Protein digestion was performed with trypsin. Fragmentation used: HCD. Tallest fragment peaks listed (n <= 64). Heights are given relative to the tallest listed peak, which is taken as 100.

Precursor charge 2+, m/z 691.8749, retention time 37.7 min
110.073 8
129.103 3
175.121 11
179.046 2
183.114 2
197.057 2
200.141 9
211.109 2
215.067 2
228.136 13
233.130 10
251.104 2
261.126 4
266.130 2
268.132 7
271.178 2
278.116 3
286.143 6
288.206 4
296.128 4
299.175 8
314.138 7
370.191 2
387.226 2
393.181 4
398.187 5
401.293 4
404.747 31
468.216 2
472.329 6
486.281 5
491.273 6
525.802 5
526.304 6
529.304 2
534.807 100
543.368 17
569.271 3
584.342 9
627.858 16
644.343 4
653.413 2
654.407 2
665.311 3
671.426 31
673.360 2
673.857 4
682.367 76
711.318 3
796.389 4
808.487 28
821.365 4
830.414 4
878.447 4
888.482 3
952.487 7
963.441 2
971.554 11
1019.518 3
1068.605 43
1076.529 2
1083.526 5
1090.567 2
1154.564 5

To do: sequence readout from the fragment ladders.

With m/z 691.8749 and charge 2+, the precursor has a neutral mass of 1381.735 Da.

y ions: C-terminus first, starting mass water plus a proton (19.018):
y1 175.121: +156.103 = R
y2 288.206: +113.085 = L/I
y3 401.293: +113.087 = L/I
y4 472.329: +71.036 = A
y5 543.368: +71.039 = A
y6 671.426: +128.058 = Q
y7 808.487: +137.061 = H
y8 971.554: +163.067 = Y
y9 1068.605: +97.051 = P
What remains between the final y ion and the whole peptide (MH+)? 314.14 = possibly Q + W

Partial sequence: [gap 314.14]PYHQAALLR. Each L may be isoleucine.

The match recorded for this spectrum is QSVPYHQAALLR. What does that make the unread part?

- QSV: calculated 314.159, observed 314.14
Peptide mass: 1381.747 Da (calculated).

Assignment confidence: probable
Explained peaks:
imm(H) 110.073
y1+ 175.121
int. PY-CO 233.130
int. PY 261.126
int. HQ 266.130
y2-NH3+ 271.178
y2+ 288.206
int. PYH 398.187
y3+ 401.293
y7++ 404.747
y4+ 472.329
y8++ 486.281
y9++ 534.807
y5+ 543.368
y10++ 584.342
y11++ 627.858
y6-NH3+ 654.407
y6+ 671.426
y7+ 808.487
y8+ 971.554
y9+ 1068.605